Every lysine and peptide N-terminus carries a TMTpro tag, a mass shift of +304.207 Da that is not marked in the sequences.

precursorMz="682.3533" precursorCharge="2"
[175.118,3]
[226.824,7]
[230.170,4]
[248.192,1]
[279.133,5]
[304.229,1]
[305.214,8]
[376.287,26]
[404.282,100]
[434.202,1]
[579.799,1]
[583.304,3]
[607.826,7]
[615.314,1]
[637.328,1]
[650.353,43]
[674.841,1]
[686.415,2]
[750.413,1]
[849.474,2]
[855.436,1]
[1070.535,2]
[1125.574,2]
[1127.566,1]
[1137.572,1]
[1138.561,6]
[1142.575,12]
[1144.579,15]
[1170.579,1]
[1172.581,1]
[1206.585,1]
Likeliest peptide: GM[+15.9949]QLYFER - 0.90
Mods: oxidation on M2
Chemical formula: C55[13C]7H95N13[15N]2O17S
Calculated monoisotopic mass: 1362.6927 Da
Intensity explained: 24%
Bond coverage: 4 of 7
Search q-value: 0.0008
Measured neutral mass: 1362.692 Da
Residues whose order the peaks leave open: G1-M2, Y5-E7
Ions assigned: y1 = 175.118; whole tag = 305.214; y3-NH3 = 434.202; b3 = 637.328; prec-CH4SO++ = 650.353; b4-CH4SO = 686.415; b4 = 750.413; b5-CH4SO = 849.474; y6 = 855.436; b7-NH3 = 1172.581

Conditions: Protein digestion was performed with trypsin. MS/MS acquired on Orbitrap Fusion Lumos.